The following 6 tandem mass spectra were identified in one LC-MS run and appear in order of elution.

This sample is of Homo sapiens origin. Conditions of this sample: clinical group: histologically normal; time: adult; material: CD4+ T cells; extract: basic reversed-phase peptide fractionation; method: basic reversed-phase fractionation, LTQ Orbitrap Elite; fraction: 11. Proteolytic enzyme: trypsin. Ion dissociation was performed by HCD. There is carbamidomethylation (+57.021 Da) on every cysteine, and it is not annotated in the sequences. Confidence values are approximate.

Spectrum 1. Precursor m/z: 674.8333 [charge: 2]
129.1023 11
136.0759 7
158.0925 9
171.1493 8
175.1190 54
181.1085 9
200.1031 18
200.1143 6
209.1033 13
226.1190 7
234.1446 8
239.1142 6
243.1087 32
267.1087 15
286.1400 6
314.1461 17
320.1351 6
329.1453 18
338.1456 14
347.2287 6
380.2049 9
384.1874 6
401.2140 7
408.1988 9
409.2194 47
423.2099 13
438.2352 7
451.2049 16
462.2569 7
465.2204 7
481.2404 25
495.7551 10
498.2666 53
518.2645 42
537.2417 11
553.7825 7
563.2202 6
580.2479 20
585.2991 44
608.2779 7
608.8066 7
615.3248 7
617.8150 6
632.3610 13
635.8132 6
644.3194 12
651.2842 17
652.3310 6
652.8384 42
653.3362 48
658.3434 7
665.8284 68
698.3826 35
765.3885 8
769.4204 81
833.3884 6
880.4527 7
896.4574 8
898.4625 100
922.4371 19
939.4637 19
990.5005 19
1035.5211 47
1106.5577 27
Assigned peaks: 175.12 -> y1 +R, 401.21 -> y3 +PE, 498.27 -> y4 +P, 585.30 -> y5 +S, 698.38 -> y6 +L, 769.42 -> y7 +A, 898.46 -> y8 +E, 1035.52 -> y9 +H, 518.26 -> y9^2+, 1106.56 -> y10 +A, 553.78 -> y10^2+, 617.82 -> y11^2+ +Q, 243.11 -> b2 +[+43.0058]-AQ, 314.15 -> b3 +A, 451.20 -> b4 +H, 580.25 -> b5 +E, 651.28 -> b6 +A, 158.09 -> y1-17, 384.19 -> y3-17, 481.24 -> y4-17, 880.45 -> y8-18, 608.81 -> y11-18^2+, 563.22 -> b5-17, 833.39 -> b8-18, 423.21 -> a4, 665.83 -> precursor-18^2+, 181.11 -> int. AH-28, 200.10 -> int. QA, 209.10 -> int. AH, 239.11 -> int. HE-28, 267.11 -> int. HE, 320.14 -> int. AHE-18, 338.15 -> int. AHE
Peptide: [+43.0058]-AQAHEALSPPER (prob. 99%)

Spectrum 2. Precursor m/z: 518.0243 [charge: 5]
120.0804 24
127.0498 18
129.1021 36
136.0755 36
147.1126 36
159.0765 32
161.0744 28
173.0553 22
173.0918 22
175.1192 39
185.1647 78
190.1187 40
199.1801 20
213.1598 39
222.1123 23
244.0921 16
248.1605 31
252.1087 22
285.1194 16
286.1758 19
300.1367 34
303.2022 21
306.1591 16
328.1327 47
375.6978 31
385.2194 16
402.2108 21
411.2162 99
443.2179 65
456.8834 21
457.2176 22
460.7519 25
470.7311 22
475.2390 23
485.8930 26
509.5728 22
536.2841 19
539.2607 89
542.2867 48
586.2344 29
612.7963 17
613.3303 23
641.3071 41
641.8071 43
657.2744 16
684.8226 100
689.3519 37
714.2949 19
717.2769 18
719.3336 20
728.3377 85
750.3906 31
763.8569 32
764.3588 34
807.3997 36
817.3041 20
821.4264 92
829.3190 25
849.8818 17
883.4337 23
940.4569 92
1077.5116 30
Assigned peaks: 175.12 -> y1 +R, 306.16 -> y2 +M, 443.22 -> y3 +H, 222.11 -> y3^2+, 542.29 -> y4 +V, 689.35 -> y5 +F, 883.43 -> y7 +GH, 940.46 -> y8 +G, 470.73 -> y8^2+, 1077.51 -> y9 +H, 539.26 -> y9^2+, 612.80 -> y10^2+ +F, 641.31 -> y11^2+ +G, 684.82 -> y12^2+ +S, 456.88 -> y12^3+, 728.34 -> y13^2+ +S, 485.89 -> y13^3+, 763.86 -> y14^2+ +A, 509.57 -> y14^3+, 849.88 -> y16^2+ +GD, 817.30 -> b9, 719.33 -> y13-18^2+, 159.08 -> int. AS, 173.06 -> int. GD, 244.09 -> int. AGD, 252.11 -> int. GGH, 120.08 -> imm(F), 136.08 -> imm(Y), 457.22 -> y12^3+ M+1, 641.81 -> y11^2+ M+1, 764.36 -> y14^2+ M+1
Peptide: [+43.0058]-GMGGHGYGGAGDASSGFHGGHFVHMR (prob. 99%)

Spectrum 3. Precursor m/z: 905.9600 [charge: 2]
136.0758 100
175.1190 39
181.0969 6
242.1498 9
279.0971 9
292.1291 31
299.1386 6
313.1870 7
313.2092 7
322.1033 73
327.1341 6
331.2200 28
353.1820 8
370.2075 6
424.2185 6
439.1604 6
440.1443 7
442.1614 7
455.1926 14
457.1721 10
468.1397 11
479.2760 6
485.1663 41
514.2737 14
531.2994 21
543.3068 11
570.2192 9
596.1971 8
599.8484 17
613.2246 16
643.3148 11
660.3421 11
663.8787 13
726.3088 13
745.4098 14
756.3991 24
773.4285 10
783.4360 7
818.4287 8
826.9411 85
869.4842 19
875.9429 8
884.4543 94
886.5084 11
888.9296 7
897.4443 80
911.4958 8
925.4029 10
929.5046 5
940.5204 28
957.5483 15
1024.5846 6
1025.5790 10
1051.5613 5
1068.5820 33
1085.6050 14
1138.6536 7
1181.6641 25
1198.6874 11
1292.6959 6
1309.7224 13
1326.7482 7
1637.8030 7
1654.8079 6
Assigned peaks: 175.12 -> y1 +R, 331.22 -> y2 +R, 531.30 -> y4 +AE, 660.34 -> y5 +E, 773.43 -> y6 +L, 886.51 -> y7 +I, 957.55 -> y8 +A, 479.28 -> y8^2+, 1085.61 -> y9 +Q, 543.31 -> y9^2+, 1198.69 -> y10 +L, 599.85 -> y10^2+, 1326.75 -> y11 +Q, 663.88 -> y11^2+, 745.41 -> y12^2+ +Y, 826.94 -> y13^2+ +Y, 322.10 -> b2 +[+43.0058]-DY, 485.17 -> b3 +Y, 613.22 -> b4 +Q, 726.31 -> b5 +L, 925.40 -> b7 +QA, 313.21 -> y2-18, 514.27 -> y4-17, 643.31 -> y5-17, 756.40 -> y6-17, 869.48 -> y7-17, 940.52 -> y8-17, 1068.58 -> y9-17, 1181.66 -> y10-17, 1309.72 -> y11-17, 818.43 -> y13-17^2+, 596.20 -> b4-17, 457.17 -> a3, 897.44 -> precursor-17^2+, 242.15 -> int. QL, 292.13 -> int. YQ, 299.14 -> int. YY-28, 313.19 -> int. LQA, 327.13 -> int. YY, 370.21 -> int. QLQ, 455.19 -> int. YYQ, 136.08 -> imm(Y)
Peptide: [+43.0058]-DYYQLQAILEAERR (prob. 99%)

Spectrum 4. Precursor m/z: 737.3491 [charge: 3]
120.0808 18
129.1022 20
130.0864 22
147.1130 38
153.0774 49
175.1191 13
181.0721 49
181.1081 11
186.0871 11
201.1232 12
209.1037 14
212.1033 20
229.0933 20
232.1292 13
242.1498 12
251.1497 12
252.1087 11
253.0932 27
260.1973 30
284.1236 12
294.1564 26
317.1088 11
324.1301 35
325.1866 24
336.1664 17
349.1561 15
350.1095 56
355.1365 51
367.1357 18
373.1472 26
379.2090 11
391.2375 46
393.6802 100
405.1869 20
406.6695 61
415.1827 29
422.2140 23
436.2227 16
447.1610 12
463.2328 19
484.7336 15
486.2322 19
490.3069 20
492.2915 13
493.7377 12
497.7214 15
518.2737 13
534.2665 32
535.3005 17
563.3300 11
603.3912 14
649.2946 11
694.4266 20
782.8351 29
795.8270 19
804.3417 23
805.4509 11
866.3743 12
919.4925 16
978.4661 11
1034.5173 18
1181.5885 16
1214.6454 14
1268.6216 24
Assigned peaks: 147.11 -> y1 +K, 260.20 -> y2 +L, 391.24 -> y3 +M, 490.31 -> y4 +V, 603.39 -> y5 +L, 805.45 -> y7 +SD, 919.49 -> y8 +N, 1034.52 -> y9 +D, 1181.59 -> y10 +F, 1268.62 -> y11 +S, 181.07 -> b1 +[+43.0058]-H, 252.11 -> b2 +A, 367.14 -> b3 +D, 415.18 -> b7^2+, 804.34 -> b14^2+, 129.10 -> y1-18, 130.09 -> y1-17, 795.83 -> b14-17^2+, 153.08 -> a1, 284.12 -> int. ADP, 317.11 -> int. DNS, 463.23 -> int. DPLH, 120.08 -> imm(F)
Peptide: [+43.0058]-HADPLHDLSFDNSDLVMLK (prob. 90%)

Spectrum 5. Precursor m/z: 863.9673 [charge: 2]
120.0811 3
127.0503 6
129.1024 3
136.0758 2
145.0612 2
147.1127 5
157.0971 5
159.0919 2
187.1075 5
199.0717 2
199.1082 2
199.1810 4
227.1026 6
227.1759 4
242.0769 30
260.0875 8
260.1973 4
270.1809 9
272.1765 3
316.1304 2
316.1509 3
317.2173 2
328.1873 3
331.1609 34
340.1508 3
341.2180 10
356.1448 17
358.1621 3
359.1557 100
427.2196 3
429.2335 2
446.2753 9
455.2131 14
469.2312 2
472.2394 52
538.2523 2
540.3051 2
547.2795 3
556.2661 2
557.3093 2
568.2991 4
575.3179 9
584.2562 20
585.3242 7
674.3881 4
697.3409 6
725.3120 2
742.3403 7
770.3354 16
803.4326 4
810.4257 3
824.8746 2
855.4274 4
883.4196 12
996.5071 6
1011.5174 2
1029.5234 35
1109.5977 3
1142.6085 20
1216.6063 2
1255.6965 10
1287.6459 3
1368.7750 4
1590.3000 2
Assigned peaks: 147.11 -> y1 +K, 260.20 -> y2 +I, 446.28 -> y3 +W, 575.32 -> y4 +E, 674.39 -> y5 +V, 803.43 -> y6 +E, 1029.52 -> y8 +PE, 1142.61 -> y9 +L, 1255.70 -> y10 +I, 1368.78 -> y11 +L, 145.06 -> b1 +[+43.0058]-T, 260.09 -> b2 +D, 359.16 -> b3 +V, 472.24 -> b4 +L, 585.32 -> b5 +I, 129.10 -> y1-18, 557.31 -> y4-18, 1011.52 -> y8-18, 242.08 -> b2-18, 331.16 -> a3, 199.11 -> int. PE-28, 199.18 -> int. LI-28, 227.10 -> int. PE, 227.18 -> int. LI, 316.13 -> int. EW, 328.19 -> int. DVL, 340.15 -> int. EEV-18, 356.14 -> int. PEE, 358.16 -> int. EEV, 455.21 -> int. PEEV, 469.23 -> int. LPEE, 584.26 -> int. PEEVE, 770.34 -> int. PEEVEW, 159.09 -> imm(W)
Peptide: [+43.0058]-TDVLILPEEVEWIK (prob. 99%)

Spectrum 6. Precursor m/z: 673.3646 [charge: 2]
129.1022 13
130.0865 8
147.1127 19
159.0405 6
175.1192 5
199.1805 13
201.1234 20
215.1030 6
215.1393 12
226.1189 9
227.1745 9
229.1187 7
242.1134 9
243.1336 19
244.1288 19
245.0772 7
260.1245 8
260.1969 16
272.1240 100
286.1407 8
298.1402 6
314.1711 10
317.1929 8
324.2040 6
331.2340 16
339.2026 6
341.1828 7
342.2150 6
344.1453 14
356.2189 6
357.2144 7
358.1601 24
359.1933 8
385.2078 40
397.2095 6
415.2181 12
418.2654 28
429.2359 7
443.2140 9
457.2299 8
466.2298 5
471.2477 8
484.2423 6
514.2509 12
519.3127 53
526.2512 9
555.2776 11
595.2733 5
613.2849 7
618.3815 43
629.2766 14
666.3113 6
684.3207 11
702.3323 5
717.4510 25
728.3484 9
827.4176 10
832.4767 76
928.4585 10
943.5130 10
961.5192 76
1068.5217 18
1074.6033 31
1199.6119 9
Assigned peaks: 147.11 -> y1 +K, 260.20 -> y2 +I, 331.23 -> y3 +A, 418.27 -> y4 +S, 519.31 -> y5 +T, 618.38 -> y6 +V, 717.45 -> y7 +V, 832.48 -> y8 +D, 961.52 -> y9 +E, 1074.60 -> y10 +L, 159.04 -> b1 +[+43.0058]-D, 272.12 -> b2 +I, 385.21 -> b3 +L, 514.25 -> b4 +E, 629.28 -> b5 +D, 728.35 -> b6 +V, 827.42 -> b7 +V, 928.46 -> b8 +T, 1199.61 -> b11 +SAI, 129.10 -> y1-18, 130.09 -> y1-17, 943.51 -> y9-18, 1068.52 -> b10-18, 244.13 -> a2, 357.21 -> a3, 199.18 -> int. IL-28, 201.12 -> int. VT, 215.10 -> int. DV, 215.14 -> int. LE-28, 227.17 -> int. IL, 242.11 -> int. TSA-18, 243.13 -> int. LE, 245.08 -> int. ED, 260.12 -> int. TSA, 314.17 -> int. DVV, 344.15 -> int. EDV, 356.22 -> int. ILE, 358.16 -> int. LED, 359.19 -> int. VTSA, 415.22 -> int. DVVT, 443.21 -> int. EDVV, 457.23 -> int. LEDV, 471.25 -> int. ILED
Peptide: [+43.0058]-DILEDVVTSAIK (prob. 99%)